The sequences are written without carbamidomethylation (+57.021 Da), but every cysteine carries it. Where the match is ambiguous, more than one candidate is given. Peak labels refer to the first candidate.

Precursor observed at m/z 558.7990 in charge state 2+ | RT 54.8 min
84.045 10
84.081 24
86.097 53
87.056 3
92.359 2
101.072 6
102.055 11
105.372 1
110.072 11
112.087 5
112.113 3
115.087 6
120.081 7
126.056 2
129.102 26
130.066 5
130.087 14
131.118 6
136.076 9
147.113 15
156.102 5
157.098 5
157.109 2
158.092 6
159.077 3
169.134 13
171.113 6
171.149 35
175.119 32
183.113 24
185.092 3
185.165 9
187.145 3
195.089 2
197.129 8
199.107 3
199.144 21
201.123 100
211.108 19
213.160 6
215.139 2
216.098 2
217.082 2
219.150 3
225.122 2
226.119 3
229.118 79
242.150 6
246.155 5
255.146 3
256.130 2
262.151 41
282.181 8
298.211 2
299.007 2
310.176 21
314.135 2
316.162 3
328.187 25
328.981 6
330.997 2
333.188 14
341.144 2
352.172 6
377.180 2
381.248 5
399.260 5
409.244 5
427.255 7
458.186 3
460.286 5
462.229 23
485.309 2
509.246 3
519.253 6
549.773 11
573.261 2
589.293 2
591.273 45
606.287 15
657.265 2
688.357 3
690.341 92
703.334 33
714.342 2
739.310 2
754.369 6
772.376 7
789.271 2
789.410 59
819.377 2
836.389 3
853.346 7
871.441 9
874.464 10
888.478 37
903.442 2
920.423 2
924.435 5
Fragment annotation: y1 +R at 175.119; y2 +A at 246.155; y3 +S at 333.188; y4 +E at 462.229; y5 +E at 591.273; y6 +V at 690.341; y7 +V at 789.410; y8 +V at 888.478; b2 +EV at 229.118; b3 +V at 328.187; b4 +V at 427.255; b8 at 871.441; y1-H2O at 157.109; y1-NH3 at 158.092; y3-NH3 at 316.162; y5-H2O at 573.261; y7-NH3 at 772.376; b2-H2O at 211.108; b3-H2O at 310.176; b4-H2O at 409.244; a1 at 102.055; a2 at 201.123; a4 at 399.260; internal SA at 159.077; internal VV-CO at 171.149; internal VV at 199.144; internal ES at 217.082; internal VVV at 298.211; immonium E-H2O at 84.045; immonium R-NH3 at 112.087
Assignment: EVVVVEESAR
Confidence: 99%
Mods: none; Formula: C47H81N13O18; Calculated mass: 1115.5823 Da; Source protein: Peptidoglycan binding-like domain-containing protein (LOC100808436, K7N4K1); Position in protein: 153-162; Organism: Glycine max; Observed mass: 1115.583 Da

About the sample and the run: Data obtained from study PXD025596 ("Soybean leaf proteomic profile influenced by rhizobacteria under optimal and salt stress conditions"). Source species: Glycine max. Soybean seeds were inoculated with the rhizobacteria Rhizobium sp. SL42, Hydrogenophaga sp. SL48, or both, with or without Bradyrhizobium japonicum, and grown under optimal or 150 mM NaCl conditions. Leaf proteomes were compared between inoculated and control plants to study growth promotion and salt stress responses. The sample: material: leaf; setting: growth chamber, vermiculite; time: 28 days after planting. Protein cleavage by trypsin. Spectra were acquired on Q Exactive HF.